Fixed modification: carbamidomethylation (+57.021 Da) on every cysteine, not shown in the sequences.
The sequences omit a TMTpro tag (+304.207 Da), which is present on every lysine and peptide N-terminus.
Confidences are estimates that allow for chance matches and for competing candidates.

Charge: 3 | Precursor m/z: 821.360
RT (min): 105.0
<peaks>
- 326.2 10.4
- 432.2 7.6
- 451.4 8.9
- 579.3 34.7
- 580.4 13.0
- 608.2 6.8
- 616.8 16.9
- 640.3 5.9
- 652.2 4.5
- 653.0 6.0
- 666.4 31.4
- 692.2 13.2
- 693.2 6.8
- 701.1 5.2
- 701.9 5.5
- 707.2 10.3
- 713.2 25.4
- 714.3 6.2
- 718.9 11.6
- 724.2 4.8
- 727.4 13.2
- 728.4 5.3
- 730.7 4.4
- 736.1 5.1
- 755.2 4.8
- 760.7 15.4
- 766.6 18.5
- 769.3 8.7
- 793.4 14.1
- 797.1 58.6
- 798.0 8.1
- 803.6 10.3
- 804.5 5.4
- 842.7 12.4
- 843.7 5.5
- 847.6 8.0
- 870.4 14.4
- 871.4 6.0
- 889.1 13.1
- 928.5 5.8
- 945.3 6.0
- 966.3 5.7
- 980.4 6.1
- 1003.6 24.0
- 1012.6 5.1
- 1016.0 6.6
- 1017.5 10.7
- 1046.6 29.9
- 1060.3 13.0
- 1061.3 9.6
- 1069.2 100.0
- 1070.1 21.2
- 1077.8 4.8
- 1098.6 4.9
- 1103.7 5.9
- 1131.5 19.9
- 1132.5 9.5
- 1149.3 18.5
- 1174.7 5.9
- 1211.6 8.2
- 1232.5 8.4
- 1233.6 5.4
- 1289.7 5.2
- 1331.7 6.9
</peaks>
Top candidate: GFAFDCDDVNFTTDNLCF
Estimated confidence: 90%
Mods: only the fixed ones | Molecular formula: C102[13C]7H153N23[15N]2O36S2 | Calculated monoisotopic mass: 2461.0527 Da | Matched intensity: 50% | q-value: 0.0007 | Source protein: Sodium/potassium-transporting ATPase subunit alpha-3 (ATP1A3, P13637) | Location: 558-575 | Protein's organism: Homo sapiens | Observed mass: 2461.058 Da | Peptide ends: one end was not made by the enzyme
Peaks accounted for: [(326.2, "y2"), (769.3, "y6"), (870.4, "y7"), (1017.5, "y8"), (1131.5, "y9"), (727.4, "b4"), (1232.5, "b8"), (616.8, "b8++"), (1331.7, "b9"), (666.4, "b9++"), (797.1, "b11++"), (847.6, "b12++"), (1012.6, "b15++"), (1069.2, "b16++"), (1149.3, "b17++"), (889.1, "b13-H2O++"), (1003.6, "b15-H2O++"), (1060.3, "b16-H2O++"), (728.4, "b4 13C"), (871.4, "y7 13C"), (1132.5, "y9 13C"), (1233.6, "b8 13C")]

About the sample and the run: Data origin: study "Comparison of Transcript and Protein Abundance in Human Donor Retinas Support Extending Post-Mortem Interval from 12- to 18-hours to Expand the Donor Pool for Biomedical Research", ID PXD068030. Source species: Homo sapiens. The sample: material: retina (macular punch inferior to fovea); mixed in multiplex: post-mortem interval 12 h and 18 h, 7 donors; fraction: high pH fraction 23% acetonitrile. The protein sample was treated with trypsin for digestion. Fragmentation: CID; instrument: Orbitrap Eclipse. Fragment m/z values are accurate only to about 0.5.